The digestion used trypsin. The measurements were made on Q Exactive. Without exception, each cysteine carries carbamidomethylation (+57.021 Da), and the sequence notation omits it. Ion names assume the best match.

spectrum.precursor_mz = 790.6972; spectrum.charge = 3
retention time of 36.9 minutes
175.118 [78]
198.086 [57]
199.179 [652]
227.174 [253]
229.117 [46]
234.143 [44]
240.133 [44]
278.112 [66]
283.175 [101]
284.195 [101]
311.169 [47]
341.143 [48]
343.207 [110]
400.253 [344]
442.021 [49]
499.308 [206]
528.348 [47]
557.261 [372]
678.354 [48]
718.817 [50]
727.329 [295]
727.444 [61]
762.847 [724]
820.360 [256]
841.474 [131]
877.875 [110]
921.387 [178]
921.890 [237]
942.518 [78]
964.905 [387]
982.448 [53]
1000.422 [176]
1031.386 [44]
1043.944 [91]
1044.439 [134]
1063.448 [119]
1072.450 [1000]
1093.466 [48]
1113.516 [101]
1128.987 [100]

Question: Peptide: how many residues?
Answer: The peptide has 22 residues.

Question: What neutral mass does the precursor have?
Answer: M = (m/z − 1.00728) × 3 = 2369.070 Da.

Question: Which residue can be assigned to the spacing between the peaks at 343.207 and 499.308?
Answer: Taking the difference yields 156.101, in agreement with arginine (R), residue mass 156.101.

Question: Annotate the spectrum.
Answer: 175.118 [y1], 343.207 [y3], 499.308 [y4], 1113.516 [y9], 557.261 [y9(2+)], 727.329 [y12(2+)], 762.847 [y13(2+)], 820.360 [y14(2+)], 877.875 [y15(2+)], 921.387 [y16(2+)], 964.905 [y17(2+)], 1000.422 [y18(2+)], 1043.944 [y19(2+)], 1072.450 [y20(2+)], 1128.987 [y21(2+)], 227.174 [b2], 284.195 [b3], 982.448 [y8-NH3], 718.817 [y12-NH3(2+)], 1063.448 [y20-H2O(2+)], 199.179 [a2], 341.143 [internal PQD], 921.890 [y16(2+)+i], 1044.439 [y19(2+)+i]

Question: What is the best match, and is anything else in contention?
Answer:
- ILGSASSDDAPQDNPCQDRPAR (confidence 0.99)

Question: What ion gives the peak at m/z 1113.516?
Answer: The signal at m/z 1113.516 is annotated y9: the last 9 residues (NPCQDRPAR), charge 1+.

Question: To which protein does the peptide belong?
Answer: SUZ RNA-binding domain-containing (SZRD1, A0A671TE68), residues 106 to 127.

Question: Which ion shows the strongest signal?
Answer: The ion observed at m/z 1072.450 is y20(2+). It represents the last 20 residues (GSASSDDAPQDNPCQDRPAR), charge 2+.

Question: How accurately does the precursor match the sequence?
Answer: theoretical_mz=790.6961; error=+1.3 ppm.